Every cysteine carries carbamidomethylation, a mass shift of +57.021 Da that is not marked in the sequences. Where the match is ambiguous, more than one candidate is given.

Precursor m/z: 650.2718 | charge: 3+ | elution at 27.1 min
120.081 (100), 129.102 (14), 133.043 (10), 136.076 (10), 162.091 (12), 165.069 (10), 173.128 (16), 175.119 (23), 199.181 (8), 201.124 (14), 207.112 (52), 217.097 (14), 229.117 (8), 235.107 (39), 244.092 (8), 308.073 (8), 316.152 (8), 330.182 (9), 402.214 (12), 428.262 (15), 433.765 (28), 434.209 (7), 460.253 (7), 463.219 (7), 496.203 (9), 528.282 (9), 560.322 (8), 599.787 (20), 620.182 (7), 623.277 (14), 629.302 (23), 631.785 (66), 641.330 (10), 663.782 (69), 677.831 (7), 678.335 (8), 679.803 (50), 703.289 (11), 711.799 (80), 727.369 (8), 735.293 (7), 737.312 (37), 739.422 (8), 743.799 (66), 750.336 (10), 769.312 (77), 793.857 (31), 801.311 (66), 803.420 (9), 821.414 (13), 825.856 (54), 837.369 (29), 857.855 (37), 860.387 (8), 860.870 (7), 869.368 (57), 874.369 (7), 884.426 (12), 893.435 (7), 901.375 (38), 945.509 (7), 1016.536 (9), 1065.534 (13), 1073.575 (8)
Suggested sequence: FSLDCPSCDM(ox)M(ox)ELRR
Reliability: 99%
Modified residues: oxidation on M10 and oxidation on M11
Formula: C77H125N23O28S4
Calculated mass: 1947.7947 Da
Cleavages seen: 7 of 14
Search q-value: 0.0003
Protein match: Cell division cycle and apoptosis regulator protein 1 (CCAR1, Q8IX12)
Measured neutral mass: 1947.794 Da
Order taken from the database: P6-D9, M10-R14
Ion assignments: 175.119 [y1] | 434.209 [y6^2] | 663.782 [y10^2] | 743.799 [y11^2] | 801.311 [y12^2] | 857.855 [y13^2] | 901.375 [y14^2] | 235.107 [b2] | 463.219 [b4] | 803.420 [y6-CH4SO] | 402.214 [y6-CH4SO^2] | 631.785 [y10-CH4SO^2] | 711.799 [y11-CH4SO^2] | 769.312 [y12-CH4SO^2] | 825.856 [y13-CH4SO^2] | 869.368 [y14-CH4SO^2] | 217.097 [b2-H2O] | 330.182 [b3-H2O] | 207.112 [a2] | 316.152 [int SLD] | 120.081 [immonium F] | 133.043 [immonium C(cam)]

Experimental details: Sample organism: Homo sapiens. Sample conditions: strain: HEK293T; material: cell lysate immunoprecipitate; genotype: Flag-DCLK1 overexpression; extract: co-immunoprecipitation. The peptides result from digestion with trypsin. MS/MS on Q Exactive Plus, fragmentation by HCD.